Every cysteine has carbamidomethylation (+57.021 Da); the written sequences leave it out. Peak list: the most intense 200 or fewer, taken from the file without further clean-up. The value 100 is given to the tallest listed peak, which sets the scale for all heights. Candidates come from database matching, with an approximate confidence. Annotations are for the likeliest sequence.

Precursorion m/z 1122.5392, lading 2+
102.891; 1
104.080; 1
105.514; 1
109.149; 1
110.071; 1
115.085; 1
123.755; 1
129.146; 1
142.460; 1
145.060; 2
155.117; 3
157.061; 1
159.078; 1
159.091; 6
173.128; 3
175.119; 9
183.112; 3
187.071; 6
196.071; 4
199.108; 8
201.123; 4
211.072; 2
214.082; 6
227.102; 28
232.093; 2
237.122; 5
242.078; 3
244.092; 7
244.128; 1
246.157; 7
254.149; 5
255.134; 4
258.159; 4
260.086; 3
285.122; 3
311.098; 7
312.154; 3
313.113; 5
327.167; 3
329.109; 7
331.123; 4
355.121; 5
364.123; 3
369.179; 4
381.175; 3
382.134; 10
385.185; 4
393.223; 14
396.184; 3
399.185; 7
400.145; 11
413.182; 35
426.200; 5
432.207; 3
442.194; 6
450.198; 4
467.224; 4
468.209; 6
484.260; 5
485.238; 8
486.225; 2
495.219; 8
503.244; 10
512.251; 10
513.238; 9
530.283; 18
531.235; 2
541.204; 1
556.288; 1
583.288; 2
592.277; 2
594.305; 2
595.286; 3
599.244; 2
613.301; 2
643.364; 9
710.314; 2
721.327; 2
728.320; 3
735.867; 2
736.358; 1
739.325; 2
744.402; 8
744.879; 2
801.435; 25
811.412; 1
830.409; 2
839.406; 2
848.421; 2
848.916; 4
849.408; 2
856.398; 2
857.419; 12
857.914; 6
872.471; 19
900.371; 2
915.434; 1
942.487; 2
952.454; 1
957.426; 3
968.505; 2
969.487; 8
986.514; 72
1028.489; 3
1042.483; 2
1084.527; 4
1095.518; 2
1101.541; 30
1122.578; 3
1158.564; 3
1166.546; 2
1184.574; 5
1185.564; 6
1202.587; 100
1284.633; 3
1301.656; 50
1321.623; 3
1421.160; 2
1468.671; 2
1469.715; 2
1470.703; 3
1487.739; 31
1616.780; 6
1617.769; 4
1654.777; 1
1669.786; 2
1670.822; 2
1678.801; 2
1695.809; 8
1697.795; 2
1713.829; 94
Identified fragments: y1 (175.119), y2 (246.157), y3 (393.223), y4 (530.283), y5 (643.364), y7 (801.435), y8 (872.471), y9 (986.514), y10 (1101.541), y11 (1202.587), y12 (1301.656), y13 (1487.739), y14 (1616.780), y15 (1713.829), y15++ (857.419), b2 (187.071), b3 (244.092), b4 (331.123), b6 (531.235), b10 (1042.483), y9-H2O (968.505), y9-NH3 (969.487), y11-H2O (1184.574), y11-NH3 (1185.564), y12-NH3 (1284.633), y13-H2O (1469.715), y13-NH3 (1470.703), y15-H2O (1695.809), y15-H2O++ (848.421), b4-H2O (313.113), b5-H2O (400.145), b8-H2O (739.325), a2 (159.078), a6 (503.244), int GS (145.060), int SL-CO (173.128), int SL-H2O (183.112), int PE-CO (199.108), int SL (201.123), int GSS-H2O (214.082), int PE (227.102), int GSS (232.093), int DGS-H2O (242.078), int DGS (260.086), int PEW (413.182), int PEWV (512.251), int PEWVT (613.301), int PEWVTD (728.320), immonium H (110.071), immonium W (159.091), y15++ iso1 (857.914)
Match: ADGSSLPEWVTDNAGTLHFAR
Est. probability: 0.99
Other contenders: n/a
Mods: none
Formula: C98H146N28O33
Precursor error: +1.4 ppm
Matched intensity: 74%
Bonds covered: 17 of 20
Order not fixed by the main ion series: A1-D2, S5-L6, G15-T16

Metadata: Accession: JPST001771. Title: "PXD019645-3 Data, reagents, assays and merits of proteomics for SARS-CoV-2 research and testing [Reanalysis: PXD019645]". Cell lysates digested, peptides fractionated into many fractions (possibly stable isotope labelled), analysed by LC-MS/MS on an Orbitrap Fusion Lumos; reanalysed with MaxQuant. Protease used: trypsin. Recorded on Orbitrap Fusion Lumos.